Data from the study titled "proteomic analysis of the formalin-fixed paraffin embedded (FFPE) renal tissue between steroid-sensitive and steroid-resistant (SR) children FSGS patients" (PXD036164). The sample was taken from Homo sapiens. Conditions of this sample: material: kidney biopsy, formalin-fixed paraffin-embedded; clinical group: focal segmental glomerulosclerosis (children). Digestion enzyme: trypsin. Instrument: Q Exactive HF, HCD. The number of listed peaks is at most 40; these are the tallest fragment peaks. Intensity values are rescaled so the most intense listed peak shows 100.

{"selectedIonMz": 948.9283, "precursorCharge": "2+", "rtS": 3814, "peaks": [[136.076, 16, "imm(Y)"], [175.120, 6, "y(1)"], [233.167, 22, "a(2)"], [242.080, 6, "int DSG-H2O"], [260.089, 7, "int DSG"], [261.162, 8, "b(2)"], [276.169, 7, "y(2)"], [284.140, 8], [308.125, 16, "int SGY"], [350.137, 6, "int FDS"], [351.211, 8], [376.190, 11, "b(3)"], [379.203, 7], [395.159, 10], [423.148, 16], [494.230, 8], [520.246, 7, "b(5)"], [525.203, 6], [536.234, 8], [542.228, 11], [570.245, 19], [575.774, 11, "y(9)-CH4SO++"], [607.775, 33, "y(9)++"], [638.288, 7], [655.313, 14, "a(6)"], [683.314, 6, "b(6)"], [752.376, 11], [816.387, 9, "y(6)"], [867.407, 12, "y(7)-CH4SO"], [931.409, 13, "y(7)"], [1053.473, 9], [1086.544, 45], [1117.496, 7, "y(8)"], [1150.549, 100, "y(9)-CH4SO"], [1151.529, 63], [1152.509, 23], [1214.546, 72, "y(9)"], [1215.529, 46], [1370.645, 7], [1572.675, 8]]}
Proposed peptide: IFDSGYPWDM[+15.9949]VFM[+15.9949]TR
Estimated confidence: 0.99
Source protein: Flavin-containing monooxygenase 1 (FMO1, Q01740)
Residues: 224-238
Order not fixed by the main ion series: I1-F2, S4-G5, M10-M13